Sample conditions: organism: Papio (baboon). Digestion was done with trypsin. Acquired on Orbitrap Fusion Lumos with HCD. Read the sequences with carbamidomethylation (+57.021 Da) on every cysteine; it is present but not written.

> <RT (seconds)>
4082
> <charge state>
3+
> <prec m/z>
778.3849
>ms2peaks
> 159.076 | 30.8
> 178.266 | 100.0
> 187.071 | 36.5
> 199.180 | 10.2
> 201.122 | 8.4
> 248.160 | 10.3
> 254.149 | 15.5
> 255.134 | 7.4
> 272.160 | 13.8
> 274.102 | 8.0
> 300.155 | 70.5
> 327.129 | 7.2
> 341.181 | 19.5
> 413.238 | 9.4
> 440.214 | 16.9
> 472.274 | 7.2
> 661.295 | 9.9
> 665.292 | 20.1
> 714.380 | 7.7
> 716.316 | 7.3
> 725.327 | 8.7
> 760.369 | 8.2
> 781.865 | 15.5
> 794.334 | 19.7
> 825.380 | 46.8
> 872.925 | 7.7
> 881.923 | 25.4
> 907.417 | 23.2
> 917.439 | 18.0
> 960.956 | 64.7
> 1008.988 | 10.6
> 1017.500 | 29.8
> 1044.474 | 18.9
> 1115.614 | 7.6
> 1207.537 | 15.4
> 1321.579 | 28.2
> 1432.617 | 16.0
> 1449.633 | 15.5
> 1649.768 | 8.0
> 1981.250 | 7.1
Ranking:
#1 DALLSALSIQNYHLECNE[+14.0157]TK	0.85
Formula: C100H161N27O35S
Calculated monoisotopic mass: 2332.1369 Da
Precursor error: -1.7 ppm
Cleavages seen: 15 of 19
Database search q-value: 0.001
Precursor neutral mass: 2332.133 Da
Order not fixed by the main ion series: D1-A2, C16-E18, T19-K20
Peak labels:
- y2, 248.160
- y5, 665.292
- y6, 794.334
- y7, 907.417
- y8, 1044.474
- y9, 1207.537
- y10, 1321.579
- y10++, 661.295
- y11, 1449.633
- y11++, 725.327
- y12++, 781.865
- y13, 1649.768
- y13++, 825.380
- y14++, 881.923
- y15++, 917.439
- y16++, 960.956
- y17++, 1017.500
- b2, 187.071
- b3, 300.155
- b4, 413.238
- y11-NH3, 1432.617
- y11-H2O++, 716.316
- y14-H2O++, 872.925
- y17-NH3++, 1008.988
- a2, 159.076
- a3, 272.160
- int(LS), 201.122